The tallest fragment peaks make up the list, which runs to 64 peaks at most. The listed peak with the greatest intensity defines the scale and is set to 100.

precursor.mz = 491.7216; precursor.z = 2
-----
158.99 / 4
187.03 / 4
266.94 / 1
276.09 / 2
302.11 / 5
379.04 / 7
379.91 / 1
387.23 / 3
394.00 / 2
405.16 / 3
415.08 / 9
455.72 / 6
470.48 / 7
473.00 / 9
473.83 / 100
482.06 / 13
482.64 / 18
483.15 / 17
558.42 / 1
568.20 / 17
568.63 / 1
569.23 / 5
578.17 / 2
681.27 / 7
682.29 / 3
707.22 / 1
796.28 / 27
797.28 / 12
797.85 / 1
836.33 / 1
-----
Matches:
  DADIYEEK (confidence 99%)
PTMs: none
Elemental formula: C42H63N9O18
Calculated mass: 981.4291 Da
From protein: General transcription and DNA repair factor IIH subunit TFB1 (TFB1, P32776)
Position in protein: 113-120
Protein's organism: Saccharomyces cerevisiae
Neutral mass: 981.429 Da
Stretches of unproven order: D1-A2
Annotated peaks:
-----
158.99 / 4 <a2+>
187.03 / 4 <b2+>
266.94 / 1 <n/a>
276.09 / 2 <y2+>
302.11 / 5 <b3+>
379.04 / 7 <n/a>
379.91 / 1 <n/a>
387.23 / 3 <n/a>
394.00 / 2 <n/a>
405.16 / 3 <y3+>
415.08 / 9 <b4+>
455.72 / 6 <n/a>
470.48 / 7 <n/a>
473.00 / 9 <n/a>
473.83 / 100 <n/a>
482.06 / 13 <n/a>
482.64 / 18 <p-H2O++>
483.15 / 17 <n/a>
558.42 / 1 <n/a>
568.20 / 17 <y4+>
568.63 / 1 <n/a>
569.23 / 5 <n/a>
578.17 / 2 <b5+>
681.27 / 7 <y5+>
682.29 / 3 <y5+ isotope>
707.22 / 1 <b6+>
796.28 / 27 <y6+>
797.28 / 12 <y6+ isotope>
797.85 / 1 <n/a>
836.33 / 1 <b7+>
-----

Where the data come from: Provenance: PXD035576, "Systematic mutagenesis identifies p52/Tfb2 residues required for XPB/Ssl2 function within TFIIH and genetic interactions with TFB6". In terms of species, the sample is from Saccharomyces cerevisiae. The sample: material: Rad3-protein A immunoprecipitate (TFIIH) from whole-cell extract; medium: CSM minus leucine; extract: IgG pull-down, TEV elution, trypsin digest. Proteolytic enzyme: trypsin. Data were collected on Orbitrap Eclipse. Fragment masses are of low resolution, good to about 0.5 m/z.